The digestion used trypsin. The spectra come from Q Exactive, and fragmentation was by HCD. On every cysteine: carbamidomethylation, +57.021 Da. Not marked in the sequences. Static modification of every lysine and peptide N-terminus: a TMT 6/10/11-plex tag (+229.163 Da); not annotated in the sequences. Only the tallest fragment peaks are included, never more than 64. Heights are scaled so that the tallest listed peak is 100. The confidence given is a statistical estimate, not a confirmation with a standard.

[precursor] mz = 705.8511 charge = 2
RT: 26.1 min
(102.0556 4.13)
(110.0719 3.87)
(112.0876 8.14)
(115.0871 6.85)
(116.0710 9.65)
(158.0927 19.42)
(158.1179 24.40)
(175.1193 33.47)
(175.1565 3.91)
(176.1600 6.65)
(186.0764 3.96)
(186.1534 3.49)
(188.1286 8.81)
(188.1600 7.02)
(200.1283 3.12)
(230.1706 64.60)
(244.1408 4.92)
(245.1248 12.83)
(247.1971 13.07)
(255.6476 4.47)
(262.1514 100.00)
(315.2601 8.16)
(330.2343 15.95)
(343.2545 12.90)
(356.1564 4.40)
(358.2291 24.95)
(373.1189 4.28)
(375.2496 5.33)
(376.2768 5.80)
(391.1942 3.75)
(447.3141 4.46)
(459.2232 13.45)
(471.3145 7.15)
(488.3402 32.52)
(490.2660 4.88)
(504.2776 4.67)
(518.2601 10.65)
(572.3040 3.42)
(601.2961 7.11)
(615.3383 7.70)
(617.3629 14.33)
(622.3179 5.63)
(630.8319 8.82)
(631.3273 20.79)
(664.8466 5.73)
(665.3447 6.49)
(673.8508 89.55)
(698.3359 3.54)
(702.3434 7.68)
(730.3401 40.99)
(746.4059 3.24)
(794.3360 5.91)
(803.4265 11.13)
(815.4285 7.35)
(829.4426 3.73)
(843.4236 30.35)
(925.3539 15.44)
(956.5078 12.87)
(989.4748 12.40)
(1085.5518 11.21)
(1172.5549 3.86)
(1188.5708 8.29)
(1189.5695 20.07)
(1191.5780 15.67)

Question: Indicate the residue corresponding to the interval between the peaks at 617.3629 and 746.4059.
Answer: The gap equals 129.0430 and corresponds to glutamate (E), which has a residue mass of 129.0426.

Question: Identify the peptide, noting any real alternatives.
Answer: QCM[Oxidation]EIIESR
P(correct): 99%

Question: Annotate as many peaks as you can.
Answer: 102.0556 [E immonium], 112.0876 [R-NH3 immonium], 158.0927 [y1-NH3], 175.1193 [y1], 230.1706 [intact tag], 244.1408 [y2-H2O], 245.1248 [y2-NH3], 262.1514 [y2], 330.2343 [a1], 358.2291 [b1], 391.1942 [y3], 490.2660 [a2], 504.2776 [y4], 518.2601 [b2], 601.2961 [b3-CH4SO], 617.3629 [y5], 673.8508 [prec-CH4SO^2], 730.3401 [b4-CH4SO], 746.4059 [y6], 794.3360 [b4], 829.4426 [y7-CH4SO], 843.4236 [b5-CH4SO], 956.5078 [b6-CH4SO], 989.4748 [y8-CH4SO], 1085.5518 [b7-CH4SO]

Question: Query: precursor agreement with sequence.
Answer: m/z (calc) = 705.8496; error = +2.2 ppm.